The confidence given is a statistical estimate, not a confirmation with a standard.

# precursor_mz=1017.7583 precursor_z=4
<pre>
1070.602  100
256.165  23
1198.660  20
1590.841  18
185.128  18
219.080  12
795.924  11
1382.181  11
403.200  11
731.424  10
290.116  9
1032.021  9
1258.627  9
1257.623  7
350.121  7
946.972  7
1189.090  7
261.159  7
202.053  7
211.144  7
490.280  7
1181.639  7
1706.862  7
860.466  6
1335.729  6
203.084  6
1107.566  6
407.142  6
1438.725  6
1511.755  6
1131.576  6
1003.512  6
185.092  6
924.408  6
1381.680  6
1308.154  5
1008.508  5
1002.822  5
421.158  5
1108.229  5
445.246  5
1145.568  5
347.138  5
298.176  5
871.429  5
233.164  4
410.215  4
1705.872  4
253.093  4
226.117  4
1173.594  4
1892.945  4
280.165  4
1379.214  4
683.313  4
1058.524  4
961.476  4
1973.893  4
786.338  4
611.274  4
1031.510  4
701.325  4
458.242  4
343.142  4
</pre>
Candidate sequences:
* IAAM(+15.99)MQSPSIFIFTHDSIGLGEDGPTHQPIEQLAMLR: 0.85
* IAAMM(+15.99)QSPSIFIFTHDSIGLGEDGPTHQPIEQLAMLR: 0.10
Modified residues: oxidation on M4
Elemental formula: C179H283N47O55S3
Source protein: Transketolase (tkt, Q8KBB9)
Organism: Chlorobaculum tepidum
Residues the ladder does not order: I1-A2, M5-I10, F11-I12, S17-E22, G24-T26, P29-I30, Q32-L33, A34-R37
Identified fragments for the first candidate: y9 (1070.602), b3 (256.165), y10 (1198.660), y14 (1590.841), b2 (185.128), int AM(+15.99) (219.080), y14^2 (795.924), y25^2 isotope (1382.181), b4 (403.200), y6 (731.424), int AAM(+15.99) (290.116), y23^2 (1257.623), int AM(+15.99)M (350.121), y22^2 (1189.090), int IF (261.159), int PI (211.144), y4 (490.280), y10-17 (1181.639), y15 isotope (1706.862), y7 (860.466), y11 (1335.729), int AM (203.084), int M(+15.99)MQ (407.142), y27^2 (1511.755), y21^2 (1131.576), int SP (185.092), y25^2 (1381.680), y24^2 (1308.154), int AAM(+15.99)M (421.158), int PSIF (445.246), int MQS (347.138), int PSI (298.176), int IF-28 (233.164), y15 (1705.872), int HD (253.093), int QP (226.117), int PSI-18 (280.165)

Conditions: The origin of the sample is Chlorobaculum tepidum TLS. For digestion, trypsin was used. The experiment used HCD for fragmentation.